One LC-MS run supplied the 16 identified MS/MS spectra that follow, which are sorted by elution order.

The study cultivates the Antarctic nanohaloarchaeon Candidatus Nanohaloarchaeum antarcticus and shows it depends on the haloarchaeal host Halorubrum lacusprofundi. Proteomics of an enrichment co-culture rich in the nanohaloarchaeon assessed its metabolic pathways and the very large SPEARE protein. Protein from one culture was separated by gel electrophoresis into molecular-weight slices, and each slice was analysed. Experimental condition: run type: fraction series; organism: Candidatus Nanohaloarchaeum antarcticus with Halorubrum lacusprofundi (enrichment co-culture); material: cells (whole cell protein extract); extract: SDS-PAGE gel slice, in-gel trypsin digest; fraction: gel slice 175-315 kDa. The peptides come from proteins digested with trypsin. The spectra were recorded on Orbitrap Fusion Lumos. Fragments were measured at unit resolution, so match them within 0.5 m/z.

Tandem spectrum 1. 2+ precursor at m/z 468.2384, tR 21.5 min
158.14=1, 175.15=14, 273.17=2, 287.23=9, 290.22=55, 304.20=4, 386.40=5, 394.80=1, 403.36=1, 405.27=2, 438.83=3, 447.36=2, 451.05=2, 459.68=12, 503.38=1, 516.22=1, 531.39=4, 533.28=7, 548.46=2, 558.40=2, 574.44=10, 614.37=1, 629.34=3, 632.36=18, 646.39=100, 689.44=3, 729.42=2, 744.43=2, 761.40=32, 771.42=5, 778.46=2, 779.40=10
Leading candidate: FRVQDDR [confident]
Matched peaks:
175.15,y1
273.17,y2-NH3
287.23,b2-NH3
290.22,y2
304.20,b2
405.27,y3
531.39,b4
533.28,y4
614.37,y5-H2O
629.34,b5-NH3
632.36,y5
646.39,b5
744.43,b6-NH3
761.40,b6
771.42,y6-NH3

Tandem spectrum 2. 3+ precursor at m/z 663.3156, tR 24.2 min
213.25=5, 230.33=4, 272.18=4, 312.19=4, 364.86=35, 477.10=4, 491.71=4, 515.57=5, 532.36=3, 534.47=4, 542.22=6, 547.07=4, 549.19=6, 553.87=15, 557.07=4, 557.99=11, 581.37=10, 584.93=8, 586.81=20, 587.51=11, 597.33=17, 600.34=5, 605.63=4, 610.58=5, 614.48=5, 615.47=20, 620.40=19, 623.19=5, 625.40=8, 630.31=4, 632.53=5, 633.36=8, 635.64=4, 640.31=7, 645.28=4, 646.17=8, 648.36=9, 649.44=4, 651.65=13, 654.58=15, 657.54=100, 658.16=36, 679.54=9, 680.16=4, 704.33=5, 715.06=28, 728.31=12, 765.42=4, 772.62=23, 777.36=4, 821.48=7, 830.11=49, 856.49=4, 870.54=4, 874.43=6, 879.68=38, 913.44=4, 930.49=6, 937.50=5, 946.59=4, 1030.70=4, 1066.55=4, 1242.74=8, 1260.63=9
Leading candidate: ETVDDAKDAISDGPDRQR [confident]
Matched peaks:
230.33,y3++
312.19,b3-H2O
364.86,y6++
542.22,b5-H2O
553.87,y15+++
557.99,y10++
586.81,y16+++
615.47,y11++
620.40,y17+++
657.54,p-H2O+++
679.54,y12++
715.06,y13++
728.31,y6
765.42,b15++
772.62,y14++
830.11,y15++
874.43,b8
879.68,y16++
913.44,y8-NH3
930.49,y8
1260.63,b12

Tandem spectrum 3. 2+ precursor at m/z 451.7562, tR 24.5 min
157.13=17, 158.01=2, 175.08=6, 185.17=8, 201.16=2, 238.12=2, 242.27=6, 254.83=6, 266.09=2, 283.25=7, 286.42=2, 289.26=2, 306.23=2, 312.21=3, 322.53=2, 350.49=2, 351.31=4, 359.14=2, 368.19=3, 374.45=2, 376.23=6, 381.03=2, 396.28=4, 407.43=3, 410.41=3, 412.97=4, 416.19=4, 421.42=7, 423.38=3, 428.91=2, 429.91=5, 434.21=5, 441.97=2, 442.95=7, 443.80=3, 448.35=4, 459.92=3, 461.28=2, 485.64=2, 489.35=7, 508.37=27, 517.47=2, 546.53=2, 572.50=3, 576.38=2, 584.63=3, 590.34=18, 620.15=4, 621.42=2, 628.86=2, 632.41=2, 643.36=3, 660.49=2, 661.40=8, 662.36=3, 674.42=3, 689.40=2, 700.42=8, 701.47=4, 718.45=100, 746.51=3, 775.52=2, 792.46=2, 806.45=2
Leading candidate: AIGATLSNR [confident]
Matched peaks:
157.13,a2 or y1-H2O
175.08,y1
185.17,b2
242.27,b3
289.26,y2
376.23,y3
396.28,b5-H2O
489.35,y4
590.34,y5
643.36,y6-H2O
661.40,y6
662.36,y6 iso1
718.45,y7

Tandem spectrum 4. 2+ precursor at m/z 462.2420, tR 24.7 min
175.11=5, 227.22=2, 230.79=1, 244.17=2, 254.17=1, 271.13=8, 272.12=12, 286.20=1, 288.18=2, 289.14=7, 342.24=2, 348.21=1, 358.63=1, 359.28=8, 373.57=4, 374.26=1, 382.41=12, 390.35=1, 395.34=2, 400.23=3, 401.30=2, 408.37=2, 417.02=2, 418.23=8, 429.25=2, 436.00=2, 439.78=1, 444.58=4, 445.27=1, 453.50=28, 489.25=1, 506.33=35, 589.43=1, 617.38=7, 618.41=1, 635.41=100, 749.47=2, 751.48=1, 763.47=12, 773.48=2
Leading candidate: C(+57.02)KEFALR [confident]
Matched peaks:
175.11,y1
271.13,b2-H2O
272.12,b2-NH3
288.18,y2
289.14,b2
359.28,y3
382.41,y6++
400.23,b3-H2O
418.23,b3
453.50,p-H2O++
506.33,y4
617.38,y5-H2O
618.41,y5-H2O iso1
635.41,y5
749.47,b6
763.47,y6

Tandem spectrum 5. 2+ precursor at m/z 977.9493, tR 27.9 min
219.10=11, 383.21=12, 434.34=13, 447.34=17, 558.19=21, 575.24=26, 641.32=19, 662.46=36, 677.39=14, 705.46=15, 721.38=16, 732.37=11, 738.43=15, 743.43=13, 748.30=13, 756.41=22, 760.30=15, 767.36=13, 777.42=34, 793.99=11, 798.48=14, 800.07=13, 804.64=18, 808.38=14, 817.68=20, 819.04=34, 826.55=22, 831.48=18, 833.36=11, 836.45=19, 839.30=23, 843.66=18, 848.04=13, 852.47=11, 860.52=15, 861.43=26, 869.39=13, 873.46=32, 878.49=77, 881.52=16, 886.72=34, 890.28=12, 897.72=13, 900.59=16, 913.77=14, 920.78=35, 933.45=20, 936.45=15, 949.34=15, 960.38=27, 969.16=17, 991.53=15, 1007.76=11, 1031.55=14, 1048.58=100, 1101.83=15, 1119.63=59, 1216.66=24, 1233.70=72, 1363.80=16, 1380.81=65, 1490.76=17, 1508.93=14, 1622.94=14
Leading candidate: M(+15.99)ANNQFNAGITDNNSLSK [confident]
Matched peaks:
219.10,b2
434.34,y4
447.34,b4
558.19,b5-NH3
575.24,b5
662.46,y6
705.46,b6-NH3
777.42,y7
808.38,a7
836.45,b7
860.52,y8-H2O
861.43,y8-NH3
878.49,y8
936.45,a9
969.16,p-H2O++
991.53,y9
1031.55,y10-NH3
1048.58,y10
1119.63,y11
1216.66,y12-NH3
1233.70,y12
1380.81,y13
1490.76,y14-H2O
1508.93,y14
1622.94,y15

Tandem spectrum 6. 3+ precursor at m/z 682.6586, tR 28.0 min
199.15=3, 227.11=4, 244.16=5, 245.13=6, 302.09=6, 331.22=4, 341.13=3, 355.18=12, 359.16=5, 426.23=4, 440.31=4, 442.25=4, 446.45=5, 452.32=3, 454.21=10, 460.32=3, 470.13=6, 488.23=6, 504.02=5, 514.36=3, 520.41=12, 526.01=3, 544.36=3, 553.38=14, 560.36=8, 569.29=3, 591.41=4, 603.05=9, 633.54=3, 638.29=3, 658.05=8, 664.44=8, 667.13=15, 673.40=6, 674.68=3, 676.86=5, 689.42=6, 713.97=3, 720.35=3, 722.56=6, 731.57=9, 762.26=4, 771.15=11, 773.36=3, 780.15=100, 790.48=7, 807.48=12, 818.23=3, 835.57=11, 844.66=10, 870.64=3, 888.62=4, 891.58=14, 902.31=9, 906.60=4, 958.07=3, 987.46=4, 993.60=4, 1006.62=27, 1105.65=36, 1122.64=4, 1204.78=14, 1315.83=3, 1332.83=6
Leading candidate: GGEDEPEQVVDTTETKVGR [confident]
Matched peaks:
244.16,b3
341.13,b4-H2O
359.16,b4
446.45,y8++
470.13,b5-H2O
488.23,b5
504.02,y9++
520.41,y14+++
553.38,y10++
560.36,y5
569.29,b11-H2O++
603.05,y11++
658.05,y12-H2O++ or y18-H2O+++
667.13,y12++
689.42,y6
731.57,y13++
771.15,y14-H2O++
780.15,y14++
790.48,y7
835.57,y15-H2O++
844.66,y15++
891.58,y8
902.31,y16++
1006.62,y9
1105.65,y10
1204.78,y11
1332.83,y12

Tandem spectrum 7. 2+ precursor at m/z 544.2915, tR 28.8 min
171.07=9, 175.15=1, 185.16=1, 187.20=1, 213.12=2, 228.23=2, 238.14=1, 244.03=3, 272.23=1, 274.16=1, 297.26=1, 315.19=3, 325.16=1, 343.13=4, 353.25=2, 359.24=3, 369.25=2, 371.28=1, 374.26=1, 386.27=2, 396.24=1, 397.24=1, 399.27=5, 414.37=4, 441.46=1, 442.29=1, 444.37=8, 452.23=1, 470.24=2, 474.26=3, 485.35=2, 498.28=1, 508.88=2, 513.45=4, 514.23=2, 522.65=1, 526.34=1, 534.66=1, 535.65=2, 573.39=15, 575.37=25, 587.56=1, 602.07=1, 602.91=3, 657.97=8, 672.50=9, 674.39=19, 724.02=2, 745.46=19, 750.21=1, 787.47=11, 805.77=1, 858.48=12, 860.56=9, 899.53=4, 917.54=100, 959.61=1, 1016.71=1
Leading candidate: AVGDAVTDLAR [confident]
Matched peaks:
171.07,b2
315.19,a4
343.13,b4
359.24,y3
386.27,a5
414.37,b5
474.26,y4
513.45,b6
575.37,y5
674.39,y6
745.46,y7
860.56,y8
899.53,y9-H2O
917.54,y9

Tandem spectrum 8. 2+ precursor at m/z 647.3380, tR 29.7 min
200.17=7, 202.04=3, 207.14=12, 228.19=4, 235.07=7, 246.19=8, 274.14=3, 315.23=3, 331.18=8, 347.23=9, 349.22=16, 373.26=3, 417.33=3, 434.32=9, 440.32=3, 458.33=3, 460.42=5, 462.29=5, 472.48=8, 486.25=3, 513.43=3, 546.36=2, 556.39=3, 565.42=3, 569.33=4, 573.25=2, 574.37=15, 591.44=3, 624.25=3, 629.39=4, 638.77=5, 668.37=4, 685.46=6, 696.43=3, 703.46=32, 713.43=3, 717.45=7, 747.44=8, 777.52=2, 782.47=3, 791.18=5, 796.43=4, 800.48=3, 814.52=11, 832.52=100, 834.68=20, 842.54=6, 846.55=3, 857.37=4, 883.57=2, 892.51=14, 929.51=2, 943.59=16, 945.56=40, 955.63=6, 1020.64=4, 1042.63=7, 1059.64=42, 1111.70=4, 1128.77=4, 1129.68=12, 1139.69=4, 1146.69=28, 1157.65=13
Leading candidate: FSNIEENITVK [confident]
Matched peaks:
207.14,a2
228.19,y2-H2O
235.07,b2
246.19,y2
331.18,b3-H2O
347.23,y3
349.22,b3
434.32,a4
460.42,y4
462.29,b4
556.39,y5-H2O
573.25,b5-H2O
574.37,y5
591.44,b5
685.46,y6-H2O
703.46,y6
814.52,y7-H2O
832.52,y7
929.51,b8-H2O
945.56,y8
1042.63,y9-NH3
1059.64,y9
1129.68,y10-NH3 or b10-H2O
1146.69,y10

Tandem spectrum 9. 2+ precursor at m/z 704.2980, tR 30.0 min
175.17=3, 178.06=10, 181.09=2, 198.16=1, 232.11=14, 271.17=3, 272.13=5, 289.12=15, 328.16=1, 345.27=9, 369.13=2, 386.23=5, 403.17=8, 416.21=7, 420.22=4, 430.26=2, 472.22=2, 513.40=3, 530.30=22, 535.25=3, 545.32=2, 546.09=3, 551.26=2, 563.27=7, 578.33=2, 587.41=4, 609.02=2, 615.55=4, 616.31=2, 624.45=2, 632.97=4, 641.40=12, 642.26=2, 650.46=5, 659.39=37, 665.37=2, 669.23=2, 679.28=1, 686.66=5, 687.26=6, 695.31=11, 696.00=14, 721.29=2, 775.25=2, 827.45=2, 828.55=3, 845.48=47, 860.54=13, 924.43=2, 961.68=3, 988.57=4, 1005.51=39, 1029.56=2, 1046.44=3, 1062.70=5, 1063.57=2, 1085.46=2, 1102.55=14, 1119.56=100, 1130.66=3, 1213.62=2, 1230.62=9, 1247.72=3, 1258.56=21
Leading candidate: C(+57.02)QNC(+57.02)WENALGR [confident]
Matched peaks:
175.17,y1
232.11,y2
271.17,b2-H2O
272.13,b2-NH3
289.12,b2
345.27,y3
386.23,b3-NH3
403.17,b3
416.21,y4
513.40,y5-NH3
530.30,y5
535.25,a4
546.09,b4-NH3
563.27,b4
624.45,y10++
641.40,y6-H2O
659.39,y6
695.31,p-H2O++
721.29,a5
827.45,y7-H2O
845.48,y7
1005.51,y8
1046.44,b8-NH3
1102.55,y9-NH3
1119.56,y9
1230.62,y10-NH3
1247.72,y10

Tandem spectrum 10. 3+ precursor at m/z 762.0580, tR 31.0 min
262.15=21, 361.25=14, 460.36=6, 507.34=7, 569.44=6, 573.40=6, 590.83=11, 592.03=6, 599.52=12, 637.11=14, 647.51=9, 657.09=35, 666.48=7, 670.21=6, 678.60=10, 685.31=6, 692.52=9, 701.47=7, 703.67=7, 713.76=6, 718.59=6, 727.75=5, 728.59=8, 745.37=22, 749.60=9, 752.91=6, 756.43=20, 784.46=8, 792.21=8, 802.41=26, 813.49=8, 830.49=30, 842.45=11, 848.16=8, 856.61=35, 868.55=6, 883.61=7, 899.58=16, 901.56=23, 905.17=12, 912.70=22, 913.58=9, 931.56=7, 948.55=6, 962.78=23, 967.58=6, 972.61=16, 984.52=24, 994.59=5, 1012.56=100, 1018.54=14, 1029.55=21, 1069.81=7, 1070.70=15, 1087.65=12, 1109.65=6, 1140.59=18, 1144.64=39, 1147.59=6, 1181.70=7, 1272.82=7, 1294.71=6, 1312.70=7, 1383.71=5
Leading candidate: (-17.03)-QSEFNRGPLKGDAAAGELVVDK [confident]
Matched peaks:
262.15,y2
361.25,y3
460.36,y4
573.40,y5
599.52,b11++
637.11,y13++
657.09,b12++
692.52,b13++
745.37,b6
756.43,p-H2O+++
784.46,b7-H2O
792.21,b16++
802.41,b7
813.49,y8-NH3
830.49,y8
856.61,b17++
883.61,y9-H2O
899.58,b8
901.56,y9
962.78,b19++
972.61,y10
984.52,a9
994.59,b9-H2O
1012.56,b9
1069.81,b21++
1087.65,y11
1140.59,b10
1144.64,y12
1272.82,y13
1294.71,b12-H2O
1312.70,b12
1383.71,b13

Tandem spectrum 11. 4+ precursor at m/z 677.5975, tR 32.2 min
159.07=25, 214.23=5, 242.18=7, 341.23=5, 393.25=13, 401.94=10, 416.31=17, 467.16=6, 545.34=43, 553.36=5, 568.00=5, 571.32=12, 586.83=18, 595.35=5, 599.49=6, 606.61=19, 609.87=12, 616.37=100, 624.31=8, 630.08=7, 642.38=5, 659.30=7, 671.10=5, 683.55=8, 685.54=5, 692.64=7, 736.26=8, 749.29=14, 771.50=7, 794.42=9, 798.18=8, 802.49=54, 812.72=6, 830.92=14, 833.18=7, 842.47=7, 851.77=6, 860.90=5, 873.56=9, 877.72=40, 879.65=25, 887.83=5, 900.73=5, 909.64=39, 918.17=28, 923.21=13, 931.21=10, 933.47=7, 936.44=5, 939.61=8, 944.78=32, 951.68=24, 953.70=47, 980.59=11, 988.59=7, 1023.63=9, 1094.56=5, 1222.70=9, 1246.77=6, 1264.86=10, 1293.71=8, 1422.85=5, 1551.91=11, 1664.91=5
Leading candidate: QLIEEAKNPKLPGADDDAWAELQR [probable]
Matched peaks:
159.07,immonium W
214.23,a2
242.18,b2
401.94,y6++
416.31,y3
545.34,y4
595.35,b5-H2O
609.87,y10++
616.37,y5
802.49,y6
873.56,y7
918.17,b17++
939.61,y17-H2O++
944.78,b18-H2O++
953.70,b18++
988.59,y8
1023.63,b9
1246.77,b11-H2O
1264.86,b11

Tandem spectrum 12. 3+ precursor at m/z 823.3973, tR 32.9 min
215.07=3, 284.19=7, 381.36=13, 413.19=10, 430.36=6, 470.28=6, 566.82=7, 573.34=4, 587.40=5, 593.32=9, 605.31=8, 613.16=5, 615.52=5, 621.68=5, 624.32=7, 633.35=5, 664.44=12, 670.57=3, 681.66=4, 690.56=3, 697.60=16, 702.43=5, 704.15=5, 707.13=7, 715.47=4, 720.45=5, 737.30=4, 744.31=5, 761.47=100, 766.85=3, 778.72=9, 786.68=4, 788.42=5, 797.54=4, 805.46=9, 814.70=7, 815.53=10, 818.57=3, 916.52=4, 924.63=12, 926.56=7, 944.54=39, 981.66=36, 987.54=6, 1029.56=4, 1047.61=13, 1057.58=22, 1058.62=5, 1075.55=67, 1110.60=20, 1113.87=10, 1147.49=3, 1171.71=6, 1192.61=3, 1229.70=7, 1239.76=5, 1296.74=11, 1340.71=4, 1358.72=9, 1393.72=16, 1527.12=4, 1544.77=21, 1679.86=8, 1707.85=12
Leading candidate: EISSRLEEMPGEEGYPAYLAAR [confident]
Matched peaks:
381.36,y7++
430.36,y4
573.34,b5
593.32,y5
615.52,b11++
664.44,y6
697.60,y13++
744.31,b13++
761.47,y7
797.54,b7-H2O
815.53,b7
818.57,y15-H2O++
916.52,a8
924.63,y8
926.56,b8-H2O
944.54,b8
981.66,y9
1047.61,a9
1057.58,b9-H2O
1075.55,b9
1110.60,y10
1113.87,y20++
1229.70,b11
1239.76,y11
1296.74,y12
1340.71,b12-H2O
1358.72,b12
1393.72,y13
1544.77,b14
1679.86,a15
1707.85,b15

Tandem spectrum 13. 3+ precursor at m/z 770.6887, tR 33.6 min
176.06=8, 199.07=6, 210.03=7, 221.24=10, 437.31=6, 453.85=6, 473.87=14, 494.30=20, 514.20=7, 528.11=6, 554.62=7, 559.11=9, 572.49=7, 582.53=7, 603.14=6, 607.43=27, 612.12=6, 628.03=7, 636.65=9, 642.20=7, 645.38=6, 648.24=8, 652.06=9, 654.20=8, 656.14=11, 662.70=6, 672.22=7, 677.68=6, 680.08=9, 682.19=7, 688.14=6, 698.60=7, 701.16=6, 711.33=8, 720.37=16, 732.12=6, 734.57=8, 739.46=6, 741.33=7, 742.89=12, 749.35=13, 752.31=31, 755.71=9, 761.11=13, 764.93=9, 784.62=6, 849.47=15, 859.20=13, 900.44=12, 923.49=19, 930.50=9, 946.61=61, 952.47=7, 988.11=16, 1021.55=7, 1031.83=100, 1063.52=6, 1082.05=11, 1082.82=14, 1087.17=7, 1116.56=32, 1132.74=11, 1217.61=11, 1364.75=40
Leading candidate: FTSEETRPDDADPEILGFDR [confident]
Matched peaks:
221.24,a2
437.31,y3
473.87,y8++
494.30,y4
607.43,y5
688.14,y18+++
720.37,y6
764.93,p-H2O+++
849.47,y7
859.20,y15++
923.49,y16++
930.50,b8-H2O
946.61,y8
988.11,y17++
1031.83,y18++
1063.52,b9
1082.05,y19++
1132.74,y10
1364.75,b12

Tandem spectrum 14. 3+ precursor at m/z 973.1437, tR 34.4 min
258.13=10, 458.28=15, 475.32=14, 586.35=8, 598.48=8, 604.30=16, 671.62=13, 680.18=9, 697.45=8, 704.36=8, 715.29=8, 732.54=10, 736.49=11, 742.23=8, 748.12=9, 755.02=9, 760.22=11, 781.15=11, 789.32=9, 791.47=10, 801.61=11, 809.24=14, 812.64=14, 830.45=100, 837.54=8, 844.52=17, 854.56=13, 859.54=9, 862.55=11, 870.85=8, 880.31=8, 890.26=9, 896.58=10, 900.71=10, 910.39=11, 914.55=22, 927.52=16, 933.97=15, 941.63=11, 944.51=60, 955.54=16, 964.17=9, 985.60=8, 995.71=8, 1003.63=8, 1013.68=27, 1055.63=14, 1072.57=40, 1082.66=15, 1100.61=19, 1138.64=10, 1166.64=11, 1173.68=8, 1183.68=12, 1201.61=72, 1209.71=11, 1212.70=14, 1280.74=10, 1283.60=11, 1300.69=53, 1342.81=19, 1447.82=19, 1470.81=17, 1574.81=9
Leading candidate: TKIDQAGEAVSLEQFVEQNPEESNVR [confident]
Matched peaks:
475.32,y4
586.35,b5
604.30,y5
697.45,b7-NH3
830.45,y7
896.58,b9-H2O
914.55,b9
927.52,y8-NH3
944.51,y8
985.60,a10
1013.68,b10
1072.57,y9
1082.66,b11-H2O
1100.61,b11
1166.64,y21++
1183.68,y10-H2O
1201.61,y10
1300.69,y11
1342.81,b13
1447.82,y12
1470.81,b14

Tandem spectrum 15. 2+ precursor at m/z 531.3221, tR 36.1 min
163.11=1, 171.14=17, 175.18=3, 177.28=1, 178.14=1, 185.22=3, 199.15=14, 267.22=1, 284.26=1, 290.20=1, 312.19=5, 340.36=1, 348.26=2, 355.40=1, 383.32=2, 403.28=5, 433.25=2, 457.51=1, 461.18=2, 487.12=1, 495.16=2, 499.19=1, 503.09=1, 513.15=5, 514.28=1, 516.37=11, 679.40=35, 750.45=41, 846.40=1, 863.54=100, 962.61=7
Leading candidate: VVLAYLIDR [confident]
Matched peaks:
171.14,a2
175.18,y1
199.15,b2
290.20,y2
312.19,b3
383.32,b4
403.28,y3
516.37,y4
679.40,y5
750.45,y6
863.54,y7
962.61,y8

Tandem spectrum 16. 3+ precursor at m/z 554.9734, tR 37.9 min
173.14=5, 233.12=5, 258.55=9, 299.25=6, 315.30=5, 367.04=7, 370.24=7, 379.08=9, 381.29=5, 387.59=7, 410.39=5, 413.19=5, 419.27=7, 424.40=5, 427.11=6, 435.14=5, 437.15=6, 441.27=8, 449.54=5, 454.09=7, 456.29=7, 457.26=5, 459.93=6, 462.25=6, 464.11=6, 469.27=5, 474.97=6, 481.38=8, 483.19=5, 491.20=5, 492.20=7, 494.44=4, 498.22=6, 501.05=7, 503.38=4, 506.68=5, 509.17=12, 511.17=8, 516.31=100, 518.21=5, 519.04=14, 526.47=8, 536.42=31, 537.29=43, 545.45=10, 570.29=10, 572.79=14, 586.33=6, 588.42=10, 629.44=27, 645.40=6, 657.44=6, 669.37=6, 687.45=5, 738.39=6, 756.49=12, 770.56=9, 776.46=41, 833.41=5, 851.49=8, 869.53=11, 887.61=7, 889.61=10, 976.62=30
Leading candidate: TTSLNAVSLFIPSNAK [probable]
Matched peaks:
419.27,y4
516.31,y5
570.29,b6-H2O
588.42,b6
629.44,y6
756.49,b8-H2O
776.46,y7
869.53,b9-H2O
887.61,b9
889.61,y8
976.62,y9